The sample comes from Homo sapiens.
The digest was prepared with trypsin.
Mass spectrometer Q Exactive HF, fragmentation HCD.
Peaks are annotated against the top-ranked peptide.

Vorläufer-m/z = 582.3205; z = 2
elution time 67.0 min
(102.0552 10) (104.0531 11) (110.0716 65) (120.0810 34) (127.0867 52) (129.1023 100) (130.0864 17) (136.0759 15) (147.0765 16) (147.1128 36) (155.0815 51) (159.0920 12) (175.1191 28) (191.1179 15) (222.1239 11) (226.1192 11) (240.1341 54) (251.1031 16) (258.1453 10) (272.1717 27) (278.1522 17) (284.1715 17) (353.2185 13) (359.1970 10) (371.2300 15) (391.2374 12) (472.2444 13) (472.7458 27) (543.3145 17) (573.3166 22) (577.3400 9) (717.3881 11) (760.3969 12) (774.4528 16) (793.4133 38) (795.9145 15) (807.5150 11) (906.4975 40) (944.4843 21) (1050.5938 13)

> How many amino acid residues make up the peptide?
It contains 10 residues.

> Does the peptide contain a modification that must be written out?
No modifications to list.

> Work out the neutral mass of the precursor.
A neutral mass of 1162.626 Da follows from (m/z − 1.00728) × 2.

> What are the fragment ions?
m/z 147.1128: y1 +K
m/z 278.1522: y2 +M
m/z 391.2374: y3 +L
m/z 577.3400: y5 +SV
m/z 793.4133: y7 +SE
m/z 906.4975: y8 +L
m/z 258.1453: b2 +EK
m/z 371.2300: b3 +L
m/z 129.1023: y1-H2O
m/z 130.0864: y1-NH3
m/z 240.1341: b2-H2O
m/z 353.2185: b3-H2O
m/z 102.0552: a1
m/z 573.3166: prec-H2O++
m/z 104.0531: imm. M

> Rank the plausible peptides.
EKLSESVLMK
Match confidence: confident

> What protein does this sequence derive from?
Serine/threonine-protein kinase BRSK1 (BRSK1, Q8TDC3), residues 68 to 77 (shared; other genes: 1).

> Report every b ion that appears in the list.
b2 and b3.

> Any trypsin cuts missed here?
Missed cleavages: 1; C-terminal to K2.

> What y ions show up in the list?
y1, y2, y3, y5, y7 and y8.